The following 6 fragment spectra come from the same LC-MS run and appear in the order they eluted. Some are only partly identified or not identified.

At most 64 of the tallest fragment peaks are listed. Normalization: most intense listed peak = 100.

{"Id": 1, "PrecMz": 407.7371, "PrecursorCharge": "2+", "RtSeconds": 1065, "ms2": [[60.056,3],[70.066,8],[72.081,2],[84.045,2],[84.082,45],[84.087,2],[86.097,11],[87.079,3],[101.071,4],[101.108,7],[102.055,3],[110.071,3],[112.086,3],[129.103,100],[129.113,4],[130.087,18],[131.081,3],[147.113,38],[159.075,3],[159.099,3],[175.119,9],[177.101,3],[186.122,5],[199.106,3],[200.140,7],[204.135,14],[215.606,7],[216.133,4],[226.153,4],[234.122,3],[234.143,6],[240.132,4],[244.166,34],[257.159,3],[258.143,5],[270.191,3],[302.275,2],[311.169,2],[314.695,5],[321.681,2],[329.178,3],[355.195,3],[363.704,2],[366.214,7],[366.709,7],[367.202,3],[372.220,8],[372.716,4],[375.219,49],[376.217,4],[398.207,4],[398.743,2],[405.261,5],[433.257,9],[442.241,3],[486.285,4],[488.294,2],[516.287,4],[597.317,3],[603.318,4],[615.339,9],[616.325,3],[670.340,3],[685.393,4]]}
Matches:
1. AKELEPK	0.65
Assignments:
| m/z | ion |
|---|---|
| 147.113 | y1 |
| 244.166 | y2 |
| 615.339 | y5 |
| 372.220 | y6 2+ |
| 200.140 | b2 |
| 329.178 | b3 |
| 129.103 | y1-H2O |
| 130.087 | y1-NH3 |
| 226.153 | y2-H2O |
| 355.195 | y3-H2O |
| 597.317 | y5-H2O |
| 363.704 | y6-NH3 2+ |
| 311.169 | b3-H2O |
| 70.066 | imm(P) |
| 84.045 | imm(E-H2O) |
| 84.082 | imm(K-NH3) |
| 86.097 | imm(L/I) |
| 101.108 | imm(K) |
| 102.055 | imm(E) |

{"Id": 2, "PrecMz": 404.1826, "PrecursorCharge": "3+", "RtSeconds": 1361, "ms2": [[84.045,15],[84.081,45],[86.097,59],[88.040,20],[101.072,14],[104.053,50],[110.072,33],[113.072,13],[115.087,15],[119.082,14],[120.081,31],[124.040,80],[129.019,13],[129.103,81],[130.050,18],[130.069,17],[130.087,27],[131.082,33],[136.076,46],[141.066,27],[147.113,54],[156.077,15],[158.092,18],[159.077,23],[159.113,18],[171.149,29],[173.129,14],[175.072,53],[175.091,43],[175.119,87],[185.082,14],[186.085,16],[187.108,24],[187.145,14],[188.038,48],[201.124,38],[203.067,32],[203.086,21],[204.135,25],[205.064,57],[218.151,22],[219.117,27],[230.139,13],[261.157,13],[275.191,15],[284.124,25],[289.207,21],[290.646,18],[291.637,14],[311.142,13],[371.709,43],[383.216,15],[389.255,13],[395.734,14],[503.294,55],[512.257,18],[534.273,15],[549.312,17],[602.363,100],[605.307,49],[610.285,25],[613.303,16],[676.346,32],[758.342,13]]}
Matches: no confident match

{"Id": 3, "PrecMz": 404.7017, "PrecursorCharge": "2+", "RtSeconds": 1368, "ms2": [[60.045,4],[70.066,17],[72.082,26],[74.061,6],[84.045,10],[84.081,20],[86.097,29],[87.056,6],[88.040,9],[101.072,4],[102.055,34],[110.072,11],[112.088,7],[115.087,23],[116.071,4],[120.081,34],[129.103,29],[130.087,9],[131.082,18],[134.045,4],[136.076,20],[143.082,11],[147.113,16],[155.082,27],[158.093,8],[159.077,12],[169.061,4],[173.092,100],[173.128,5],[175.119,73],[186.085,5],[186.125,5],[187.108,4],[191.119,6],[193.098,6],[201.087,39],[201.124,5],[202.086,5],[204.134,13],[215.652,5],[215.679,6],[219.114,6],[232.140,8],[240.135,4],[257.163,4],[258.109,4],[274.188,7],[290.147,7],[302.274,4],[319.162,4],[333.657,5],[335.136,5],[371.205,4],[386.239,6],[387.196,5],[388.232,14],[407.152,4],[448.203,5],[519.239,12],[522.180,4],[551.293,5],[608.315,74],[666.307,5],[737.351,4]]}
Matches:
1. AEGYNVR	0.95
Formula: C34H53N11O12 | Precursor error: +1.6 ppm | Share of listed intensity explained: 50% | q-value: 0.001
Assignments:
| m/z | ion |
|---|---|
| 175.119 | y1 |
| 274.188 | y2 |
| 388.232 | y3 |
| 551.293 | y4 |
| 608.315 | y5 |
| 737.351 | y6 |
| 201.087 | b2 |
| 258.109 | b3 |
| 158.093 | y1-NH3 |
| 257.163 | y2-NH3 |
| 371.205 | y3-NH3 |
| 173.092 | a2 |
| 335.136 | GYN internal |
| 72.082 | imm(V) |
| 84.045 | imm(E-H2O) |
| 87.056 | imm(N) |
| 102.055 | imm(E) |
| 112.088 | imm(R-NH3) |
| 136.076 | imm(Y) |

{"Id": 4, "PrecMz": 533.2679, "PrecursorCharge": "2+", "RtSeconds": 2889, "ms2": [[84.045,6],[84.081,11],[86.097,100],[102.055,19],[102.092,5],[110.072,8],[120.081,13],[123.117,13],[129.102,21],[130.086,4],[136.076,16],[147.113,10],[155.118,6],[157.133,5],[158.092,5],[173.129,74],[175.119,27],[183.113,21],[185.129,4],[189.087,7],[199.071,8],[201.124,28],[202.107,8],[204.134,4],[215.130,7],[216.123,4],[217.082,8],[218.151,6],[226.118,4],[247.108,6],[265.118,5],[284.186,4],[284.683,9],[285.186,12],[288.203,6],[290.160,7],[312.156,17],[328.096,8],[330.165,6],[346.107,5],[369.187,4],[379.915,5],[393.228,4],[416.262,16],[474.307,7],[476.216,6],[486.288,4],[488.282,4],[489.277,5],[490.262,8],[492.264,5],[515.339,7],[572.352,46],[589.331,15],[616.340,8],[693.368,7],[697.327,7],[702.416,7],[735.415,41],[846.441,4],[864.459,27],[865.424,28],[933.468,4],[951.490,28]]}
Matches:
1. ESM[Oxidation]LDSLVR	0.80
Assignments:
| m/z | ion |
|---|---|
| 175.119 | y1 |
| 474.307 | y4 |
| 589.331 | y5 |
| 702.416 | y6 |
| 217.082 | b2 |
| 158.092 | y1-NH3 |
| 199.071 | b2-H2O |
| 346.107 | b3-H2O |
| 102.055 | a1 |
| 189.087 | a2 |
| 84.045 | imm(E-H2O) |
| 86.097 | imm(L/I) |
Further peaks fit a co-eluting peptide: LSEYGVQLR, 2+, precursor 532.79. Ions: b2 201.124, y2 288.203, b3 330.165, y3 416.262, y5 572.352, y6 735.415, y7 864.459, y8 951.490

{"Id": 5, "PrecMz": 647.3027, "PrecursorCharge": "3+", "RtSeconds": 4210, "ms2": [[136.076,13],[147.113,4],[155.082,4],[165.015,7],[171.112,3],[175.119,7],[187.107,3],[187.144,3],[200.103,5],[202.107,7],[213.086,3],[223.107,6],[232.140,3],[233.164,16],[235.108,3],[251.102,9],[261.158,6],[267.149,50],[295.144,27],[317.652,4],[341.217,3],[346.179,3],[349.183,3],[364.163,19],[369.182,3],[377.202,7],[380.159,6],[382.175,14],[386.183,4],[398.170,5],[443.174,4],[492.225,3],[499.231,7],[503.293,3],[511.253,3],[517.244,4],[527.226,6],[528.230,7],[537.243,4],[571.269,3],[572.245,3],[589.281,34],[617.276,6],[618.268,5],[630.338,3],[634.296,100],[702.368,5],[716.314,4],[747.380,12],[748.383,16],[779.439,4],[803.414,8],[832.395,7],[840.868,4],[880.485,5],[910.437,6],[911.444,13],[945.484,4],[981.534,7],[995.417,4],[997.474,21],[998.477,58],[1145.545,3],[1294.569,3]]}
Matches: no confident match
Some peaks fit a peptide that may have been co-isolated: FFSYIPGMSSR, 2+, precursor 646.31. Ions: y1 175.119, b2 295.144, y3 349.183, b3 382.175, y5 537.243, y6 634.296, y7 747.380, y9 997.474

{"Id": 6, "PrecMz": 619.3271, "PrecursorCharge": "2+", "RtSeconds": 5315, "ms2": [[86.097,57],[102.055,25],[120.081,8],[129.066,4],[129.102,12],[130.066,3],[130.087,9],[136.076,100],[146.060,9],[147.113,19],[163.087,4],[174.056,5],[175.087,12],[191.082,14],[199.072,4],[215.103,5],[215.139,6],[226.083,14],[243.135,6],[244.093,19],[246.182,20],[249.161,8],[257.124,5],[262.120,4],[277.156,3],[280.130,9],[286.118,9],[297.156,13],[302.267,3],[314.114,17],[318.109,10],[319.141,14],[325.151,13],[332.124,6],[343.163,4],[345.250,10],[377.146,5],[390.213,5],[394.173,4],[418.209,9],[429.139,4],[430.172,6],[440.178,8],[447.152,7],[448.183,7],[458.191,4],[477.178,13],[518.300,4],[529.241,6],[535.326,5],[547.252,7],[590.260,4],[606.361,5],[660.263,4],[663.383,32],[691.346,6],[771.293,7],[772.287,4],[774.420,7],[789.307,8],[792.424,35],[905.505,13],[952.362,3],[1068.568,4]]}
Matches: no confident match

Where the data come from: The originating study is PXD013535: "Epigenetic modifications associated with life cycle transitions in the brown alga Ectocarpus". The sample was sourced from Ectocarpus siliculosus. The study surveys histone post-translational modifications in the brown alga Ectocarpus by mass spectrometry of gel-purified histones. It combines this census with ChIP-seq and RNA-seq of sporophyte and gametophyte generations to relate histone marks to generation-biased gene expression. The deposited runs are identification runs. The sample: strain: Ec32; material: histones from isolated nuclei; extract: acid-extracted histones, SDS-PAGE gel band, protease digest. Protease: trypsin. Measured on Q Exactive HF-X (HCD).